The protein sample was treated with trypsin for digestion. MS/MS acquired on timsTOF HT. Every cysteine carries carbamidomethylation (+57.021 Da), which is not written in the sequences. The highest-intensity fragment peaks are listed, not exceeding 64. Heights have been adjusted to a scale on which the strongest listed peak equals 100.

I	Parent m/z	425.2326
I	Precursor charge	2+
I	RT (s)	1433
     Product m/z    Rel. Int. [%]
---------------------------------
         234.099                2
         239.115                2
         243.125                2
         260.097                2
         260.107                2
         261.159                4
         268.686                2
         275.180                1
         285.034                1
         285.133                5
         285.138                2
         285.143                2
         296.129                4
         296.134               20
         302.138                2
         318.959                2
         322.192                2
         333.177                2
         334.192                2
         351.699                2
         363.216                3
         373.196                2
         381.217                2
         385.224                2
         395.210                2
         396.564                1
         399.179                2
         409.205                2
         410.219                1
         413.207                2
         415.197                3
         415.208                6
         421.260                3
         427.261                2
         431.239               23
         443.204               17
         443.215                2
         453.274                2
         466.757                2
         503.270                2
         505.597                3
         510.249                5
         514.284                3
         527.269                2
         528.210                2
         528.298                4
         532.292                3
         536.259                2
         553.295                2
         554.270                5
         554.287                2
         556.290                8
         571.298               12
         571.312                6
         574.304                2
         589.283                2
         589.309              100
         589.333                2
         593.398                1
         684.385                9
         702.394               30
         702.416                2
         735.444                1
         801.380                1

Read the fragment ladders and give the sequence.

The 2+ precursor at m/z 425.2326 corresponds to a neutral mass of 848.451 Da.

Series: y; read from: C-terminus; start: water plus a proton (19.018):
y(n) 431.239: +412.221 = a gap of unknown composition
y(n) 532.292: +101.053 = T
y(n) 589.309: +57.017 = G
y(n) 702.394: +113.085 = L/I
Between the last y ion and the whole peptide (MH+): 147.06 = F

b series, N-terminal end first, starting from the mass of a proton (1.007):
b2 261.159: +260.152 = a gap that fits F + L/I (order open)
b(n) 556.290: +295.131 = a gap of unknown composition
Step from the last b ion to MH+ less water: 275.16 = a gap that fits F + K (order open)

From b 556.290, y 431.239 and the neutral mass: 137.06 = H

Combined: FLGTH[275.16 Da]. These steps give only the mass of each gap. Any L could be I.

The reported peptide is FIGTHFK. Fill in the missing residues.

- FK: calculated 275.163, observed 275.16
Its calculated mass is 848.454 Da, and the precursor gives 848.451.

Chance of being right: 0.95
Identified fragments: 239.115 int(TH); 261.159 b2; 285.133 int(HF); 296.134 int(GTH); 351.699 y6(2+); 431.239 y3; 443.204 int(GTHF); 514.284 y4-H2O; 532.292 y4; 556.290 b5; 571.298 y5-H2O; 589.309 y5; 684.385 y6-H2O; 702.394 y6